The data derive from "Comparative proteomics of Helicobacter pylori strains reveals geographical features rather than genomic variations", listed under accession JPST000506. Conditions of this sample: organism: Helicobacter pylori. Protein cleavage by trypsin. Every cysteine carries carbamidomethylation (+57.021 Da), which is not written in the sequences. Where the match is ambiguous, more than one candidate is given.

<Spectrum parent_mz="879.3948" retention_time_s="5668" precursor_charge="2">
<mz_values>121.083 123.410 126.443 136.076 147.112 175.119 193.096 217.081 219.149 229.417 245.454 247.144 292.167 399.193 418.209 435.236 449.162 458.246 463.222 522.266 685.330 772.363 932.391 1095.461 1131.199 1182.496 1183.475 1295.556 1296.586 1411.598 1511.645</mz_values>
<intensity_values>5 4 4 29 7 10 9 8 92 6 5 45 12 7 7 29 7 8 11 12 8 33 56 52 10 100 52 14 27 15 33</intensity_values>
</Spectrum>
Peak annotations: y1 +R 175.12 | y3 +PY 435.24 | y4 +S 522.27 | y5 +Y 685.33 | y6 +S 772.36 | y7 +C 932.39 | y8 +Y 1095.46 | y9 +S 1182.50 | y10 +L 1295.56 | y12 +TD 1511.65 | b2 +FV 247.14 | b4 +TD 463.22 | y3-NH3 418.21 | a2 219.15 | internal TD 217.08 | Y immonium 136.08
Top hit: FVTDLSYCSYSPYR
Confidence: 99%
Modifications: only the fixed ones
Chemical formula: C80H112N18O25S
Intensity explained: 75%
Cleavages seen: 10 of 13
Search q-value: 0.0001